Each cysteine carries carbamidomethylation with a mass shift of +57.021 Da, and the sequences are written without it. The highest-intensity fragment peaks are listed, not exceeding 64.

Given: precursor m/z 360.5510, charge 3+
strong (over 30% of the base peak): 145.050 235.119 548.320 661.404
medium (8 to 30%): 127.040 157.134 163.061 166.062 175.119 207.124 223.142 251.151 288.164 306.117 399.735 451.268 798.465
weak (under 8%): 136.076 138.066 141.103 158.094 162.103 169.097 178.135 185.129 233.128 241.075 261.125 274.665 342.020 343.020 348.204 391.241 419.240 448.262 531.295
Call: IAPHLPYLR - firm
Mods: none; Elemental formula: C52H82N14O11; Calculated monoisotopic mass: 1078.6287 Da; Precursor mass error: +2.2 ppm; Matched intensity: 71%; Bond coverage: 6 of 8; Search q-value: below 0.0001; Protein's organism: Brucella abortus; Neutral mass: 1078.631 Da; Residues the ladder does not order: I1-A2, Y7-L8
What each peak is:
m/z 548.320: y_4
m/z 235.119: int PH
m/z 661.404: y_5
m/z 157.134: a_2
m/z 798.465: y_6
m/z 175.119: y_1
m/z 251.151: int HL
m/z 399.735: y_6++
m/z 207.124: int PH-CO
m/z 451.268: y_3
m/z 261.125: int PY
m/z 185.129: b_2
m/z 531.295: y_4-NH3
m/z 419.240: b_4
m/z 448.262: y_7++
m/z 274.665: y_4++
m/z 233.128: int PY-CO
m/z 348.204: int PHL
m/z 158.094: y_1-NH3
m/z 141.103: int AP-CO
m/z 136.076: imm Y
m/z 169.097: int AP

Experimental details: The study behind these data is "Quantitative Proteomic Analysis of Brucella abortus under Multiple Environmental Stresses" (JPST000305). Species: Brucella abortus. Recorded for this sample: strain: 104-M; material: cells. Digestion was done with trypsin. Measurements were performed with Q Exactive as the instrument.